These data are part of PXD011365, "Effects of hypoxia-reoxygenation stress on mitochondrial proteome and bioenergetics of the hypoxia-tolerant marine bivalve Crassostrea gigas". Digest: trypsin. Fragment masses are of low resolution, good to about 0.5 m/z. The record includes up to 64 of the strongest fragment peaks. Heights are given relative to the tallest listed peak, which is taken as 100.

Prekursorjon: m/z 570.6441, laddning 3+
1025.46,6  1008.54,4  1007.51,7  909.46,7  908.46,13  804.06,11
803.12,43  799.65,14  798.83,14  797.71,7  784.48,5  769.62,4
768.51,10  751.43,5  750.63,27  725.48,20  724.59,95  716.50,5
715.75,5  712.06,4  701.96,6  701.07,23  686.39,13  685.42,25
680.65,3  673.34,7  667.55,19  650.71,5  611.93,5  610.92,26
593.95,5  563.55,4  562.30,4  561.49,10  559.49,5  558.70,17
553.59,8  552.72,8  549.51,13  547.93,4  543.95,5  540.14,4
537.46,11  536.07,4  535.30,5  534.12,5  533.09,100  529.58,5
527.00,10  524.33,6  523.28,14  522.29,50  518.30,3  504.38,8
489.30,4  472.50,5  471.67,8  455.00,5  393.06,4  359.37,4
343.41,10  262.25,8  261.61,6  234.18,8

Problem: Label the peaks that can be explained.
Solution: y5++ 343.41 | y8++ 471.67 | y4 522.29 | y4 isotope 523.28 | y9++ 529.58 | y14+++ 533.09 | y10++ 593.95 | y5 685.42 | y5 isotope 686.39 | y12++ 701.07 | b13++ 712.06 | y13++ 750.63 | b7 or b14++ 768.51 | y6 784.48 | y14++ 798.83 | b9-H2O 908.46 | b9-H2O isotope 909.46 | b10 1025.46

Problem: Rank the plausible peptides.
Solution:
1) IPVTIEDASVYPHIR (confidence 0.99)